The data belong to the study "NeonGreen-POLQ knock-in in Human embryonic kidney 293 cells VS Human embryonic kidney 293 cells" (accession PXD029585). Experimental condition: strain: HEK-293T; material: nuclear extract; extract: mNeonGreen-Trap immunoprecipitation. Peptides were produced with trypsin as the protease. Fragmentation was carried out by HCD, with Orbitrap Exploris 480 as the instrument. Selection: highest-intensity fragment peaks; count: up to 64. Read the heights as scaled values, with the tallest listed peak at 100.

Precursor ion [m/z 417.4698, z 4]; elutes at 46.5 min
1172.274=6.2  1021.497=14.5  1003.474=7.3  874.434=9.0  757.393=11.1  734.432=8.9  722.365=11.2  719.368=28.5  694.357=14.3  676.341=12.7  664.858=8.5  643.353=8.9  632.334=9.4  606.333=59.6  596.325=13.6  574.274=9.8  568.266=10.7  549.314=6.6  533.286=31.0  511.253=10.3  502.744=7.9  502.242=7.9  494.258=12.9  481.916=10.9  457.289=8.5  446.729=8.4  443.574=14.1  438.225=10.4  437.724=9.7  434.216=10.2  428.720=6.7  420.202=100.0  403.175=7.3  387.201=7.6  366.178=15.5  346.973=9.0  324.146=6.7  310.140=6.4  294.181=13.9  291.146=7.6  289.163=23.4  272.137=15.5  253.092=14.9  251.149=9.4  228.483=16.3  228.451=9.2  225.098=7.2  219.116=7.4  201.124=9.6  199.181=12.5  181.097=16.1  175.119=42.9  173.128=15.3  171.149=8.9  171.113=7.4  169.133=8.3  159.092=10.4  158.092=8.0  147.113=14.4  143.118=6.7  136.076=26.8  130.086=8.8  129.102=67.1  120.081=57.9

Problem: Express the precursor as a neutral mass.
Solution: 1665.850 Da, calculated as (m/z − 1.00728) × 4.

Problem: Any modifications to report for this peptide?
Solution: None.

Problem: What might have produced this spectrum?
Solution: EKGHLEPTELLMNR
ID confidence: high
Next best: nothing close

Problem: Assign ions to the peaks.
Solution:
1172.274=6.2 [unassigned]  1021.497=14.5 [b9]  1003.474=7.3 [b9-H2O]  874.434=9.0 [b8-H2O]  757.393=11.1 [y6-H2O]  734.432=8.9 [unassigned]  722.365=11.2 [unassigned]  719.368=28.5 [unassigned]  694.357=14.3 [b6]  676.341=12.7 [b6-H2O]  664.858=8.5 [unassigned]  643.353=8.9 [unassigned]  632.334=9.4 [unassigned]  606.333=59.6 [unassigned]  596.325=13.6 [unassigned]  574.274=9.8 [unassigned]  568.266=10.7 [unassigned]  549.314=6.6 [unassigned]  533.286=31.0 [y4]  511.253=10.3 [b9²⁺]  502.744=7.9 [b9-NH3²⁺]  502.242=7.9 [b9-H2O²⁺]  494.258=12.9 [unassigned]  481.916=10.9 [unassigned]  457.289=8.5 [unassigned]  446.729=8.4 [b8²⁺]  443.574=14.1 [unassigned]  438.225=10.4 [b8-H2O²⁺ iso1]  437.724=9.7 [b8-H2O²⁺]  434.216=10.2 [b4-H2O]  428.720=6.7 [unassigned]  420.202=100.0 [y3]  403.175=7.3 [y3-NH3]  387.201=7.6 [b7-H2O²⁺]  366.178=15.5 [unassigned]  346.973=9.0 [unassigned]  324.146=6.7 [unassigned]  310.140=6.4 [unassigned]  294.181=13.9 [unassigned]  291.146=7.6 [unassigned]  289.163=23.4 [y2]  272.137=15.5 [y2-NH3]  253.092=14.9 [unassigned]  251.149=9.4 [unassigned]  228.483=16.3 [unassigned]  228.451=9.2 [unassigned]  225.098=7.2 [unassigned]  219.116=7.4 [unassigned]  201.124=9.6 [unassigned]  199.181=12.5 [unassigned]  181.097=16.1 [unassigned]  175.119=42.9 [y1]  173.128=15.3 [unassigned]  171.149=8.9 [unassigned]  171.113=7.4 [unassigned]  169.133=8.3 [unassigned]  159.092=10.4 [unassigned]  158.092=8.0 [y1-NH3]  147.113=14.4 [unassigned]  143.118=6.7 [unassigned]  136.076=26.8 [unassigned]  130.086=8.8 [unassigned]  129.102=67.1 [unassigned]  120.081=57.9 [unassigned]

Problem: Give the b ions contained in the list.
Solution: b6, b8 and b9.